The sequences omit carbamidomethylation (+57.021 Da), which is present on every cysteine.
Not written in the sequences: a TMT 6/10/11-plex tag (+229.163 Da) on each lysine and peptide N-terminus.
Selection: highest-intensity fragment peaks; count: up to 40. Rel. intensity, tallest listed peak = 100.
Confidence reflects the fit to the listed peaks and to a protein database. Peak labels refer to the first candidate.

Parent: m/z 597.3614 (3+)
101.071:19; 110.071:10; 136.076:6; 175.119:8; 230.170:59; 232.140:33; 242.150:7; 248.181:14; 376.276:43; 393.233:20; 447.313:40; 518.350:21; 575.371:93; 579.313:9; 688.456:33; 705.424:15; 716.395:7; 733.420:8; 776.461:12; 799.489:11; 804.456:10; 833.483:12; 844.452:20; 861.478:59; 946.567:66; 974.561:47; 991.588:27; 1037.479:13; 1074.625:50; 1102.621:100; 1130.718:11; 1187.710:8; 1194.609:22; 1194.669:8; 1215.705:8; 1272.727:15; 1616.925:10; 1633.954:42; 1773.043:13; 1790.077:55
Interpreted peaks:
y1	376.276
y2	447.313
y3	518.350
y4	575.371
y5	688.456
b4	733.420
b5	804.456
b6	861.478
b7	974.561
b8	1102.621
b9	1215.705
b10	1272.727
y6-NH3	799.489
b4-NH3	716.395
b6-NH3	844.452
a4	705.424
a5	776.461
a6	833.483
a7	946.567
a8	1074.625
a9	1187.710
prec	1790.077
int. LQ	242.150
Imm-Q	101.071
Imm-Y	136.076
tag ion	230.170
Proposed peptide: RSPYAGLQLGAAK
Est. probability: 0.99
Modifications: only the fixed ones; Chemical formula: C75[13C]8H138N20[15N]2O21; Theoretical neutral mass: 1789.0616 Da; Intensity explained: 77%; Species: Homo sapiens; Residues the ladder does not order: R1-Y4

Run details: Biological source: Homo sapiens. Peptides were produced with trypsin as the protease. Source instrument: Q Exactive HF-X. Multiply charged fragments may be listed at their singly charged m/z, since the data were charge-deconvoluted.